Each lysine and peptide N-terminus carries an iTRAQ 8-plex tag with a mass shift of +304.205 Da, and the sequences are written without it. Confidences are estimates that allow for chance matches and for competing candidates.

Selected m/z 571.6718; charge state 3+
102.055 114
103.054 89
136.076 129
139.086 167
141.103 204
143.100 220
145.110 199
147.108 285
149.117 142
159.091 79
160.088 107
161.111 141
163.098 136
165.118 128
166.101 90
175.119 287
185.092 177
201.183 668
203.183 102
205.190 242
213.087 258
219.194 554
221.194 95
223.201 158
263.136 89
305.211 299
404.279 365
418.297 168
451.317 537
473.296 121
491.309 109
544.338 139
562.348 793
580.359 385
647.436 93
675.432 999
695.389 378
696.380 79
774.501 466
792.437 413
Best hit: VSALVFPDEK, 99%
Mods: only the fixed ones; Chemical formula: C65[13C]14H129N17[15N]2O22; Monoisotopic mass: 1711.9970 Da; Explained intensity: 55%; Backbone bonds with an ion: 9 of 9; Protein match: Microtubule-associated protein 1Aa (A0A3Q1ES06); Observed mass: 1711.994 Da; Stretches of unproven order: none
Explained peaks: {"102.055": "imm(E)", "185.092": "internal PD-28", "213.087": "internal PD", "305.211": "tag ion", "404.279": "b1", "451.317": "y1", "473.296": "b2-18", "491.309": "b2", "544.338": "b3-18", "562.348": "b3", "580.359": "y2", "647.436": "a4", "675.432": "b4", "695.389": "y3", "774.501": "b5", "792.437": "y4"}

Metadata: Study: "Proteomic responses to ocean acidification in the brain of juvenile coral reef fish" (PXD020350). Sample species: Acanthochromis polyacanthus. Recorded for this sample: material: whole brain; time: juvenile, 5 weeks old; extract: protein, tryptic peptides, SCX fractionated; mixed channels: control and elevated CO2 (short-term, long-term, inter-generational) for sensitive and tolerant parental phenotypes. The proteins underwent trypsin digestion. MS used: Q Exactive HF.